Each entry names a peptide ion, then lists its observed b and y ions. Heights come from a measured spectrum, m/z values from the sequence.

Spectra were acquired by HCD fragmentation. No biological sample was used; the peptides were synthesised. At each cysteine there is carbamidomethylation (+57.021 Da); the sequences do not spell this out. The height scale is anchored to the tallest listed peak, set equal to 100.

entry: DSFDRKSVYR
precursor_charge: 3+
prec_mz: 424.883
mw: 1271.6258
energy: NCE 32
mz: [175.119, 203.066, 326.692, 338.182, 350.135, 404.743, 418.698, 437.251, 462.257, 524.283, 535.791, 579.307, 652.378, 749.358]
intensity: [23, 13, 1, 23, 1, 60, 2, 14, 64, 20, 100, 31, 5, 2]
ann: ["y1", "b2", "y5++", "y2", "b3", "y6++", "b7++", "y3", "y7++", "y4", "y8++", "y9++", "y5", "b6"]

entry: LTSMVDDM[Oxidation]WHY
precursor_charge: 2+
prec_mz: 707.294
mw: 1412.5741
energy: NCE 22
mz: [182.081, 215.139, 302.171, 319.140, 433.212, 491.192, 505.219, 532.280, 556.712, 600.228, 616.757, 647.307, 650.752, 652.255, 762.334, 767.282, 882.309, 909.369, 981.377, 1112.418, 1199.450, 1300.497]
intensity: [3, 56, 11, 9, 13, 8, 7, 13, 8, 33, 5, 4, 21, 9, 2, 17, 96, 1, 77, 27, 100, 14]
ann: ["y1", "b2", "b3", "y2", "b4", "y7++", "y3", "b5", "y8++", "y9++", "b10++", "b6", "y10++", "y4", "b7", "y5", "y6", "b8", "y7", "y8", "y9", "y10"]

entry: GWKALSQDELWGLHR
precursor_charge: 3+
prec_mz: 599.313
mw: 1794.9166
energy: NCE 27
mz: [175.119, 241.645, 244.108, 312.178, 334.685, 391.227, 425.262, 443.240, 443.725, 455.748, 482.283, 508.246, 513.262, 556.324, 564.788, 577.291, 620.807, 643.356, 657.828, 668.363, 677.349, 686.338, 712.868, 771.415, 776.915, 781.447, 811.410, 886.442, 910.489, 1015.484, 1025.516, 1128.568]
intensity: [15, 5, 17, 10, 29, 12, 7, 12, 5, 5, 88, 10, 5, 17, 2, 7, 24, 15, 5, 100, 27, 5, 56, 2, 49, 24, 5, 12, 7, 32, 12, 27]
ann: ["y1", "y4++", "b2", "y2", "y5++", "y6++", "y3", "b4", "b8++", "y7++", "y4", "b9++", "y8++", "b5", "b10++", "y9++", "y10++", "b6", "b11++", "y5", "y11++", "b12++", "y12++", "b7", "y13++", "y6", "b14++", "b8", "y7", "b9", "y8", "b10"]

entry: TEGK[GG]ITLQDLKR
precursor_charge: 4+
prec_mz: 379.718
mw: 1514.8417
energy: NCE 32
mz: [175.119, 208.653, 231.098, 266.166, 303.214, 330.195, 386.737, 410.251, 416.298, 437.261, 493.803, 531.325, 659.383, 772.468, 873.515, 986.599]
intensity: [40, 39, 30, 4, 31, 13, 32, 10, 30, 46, 28, 77, 100, 33, 34, 11]
ann: ["y1", "y3++", "b2", "y4++", "y2", "y5++", "y6++", "y9+++", "y3", "y7++", "y8++", "y4", "y5", "y6", "y7", "y8"]

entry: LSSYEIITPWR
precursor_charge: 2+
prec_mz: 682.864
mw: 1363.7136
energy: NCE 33
mz: [175.119, 201.123, 288.155, 361.198, 451.219, 458.251, 559.299, 580.261, 672.383, 693.345, 785.467, 914.509, 1077.573, 1164.605, 1251.637]
intensity: [20, 25, 6, 3, 2, 62, 83, 13, 100, 4, 74, 59, 20, 29, 19]
ann: ["y1", "b2", "b3", "y2", "b4", "y3", "y4", "b5", "y5", "b6", "y6", "y7", "y8", "y9", "y10"]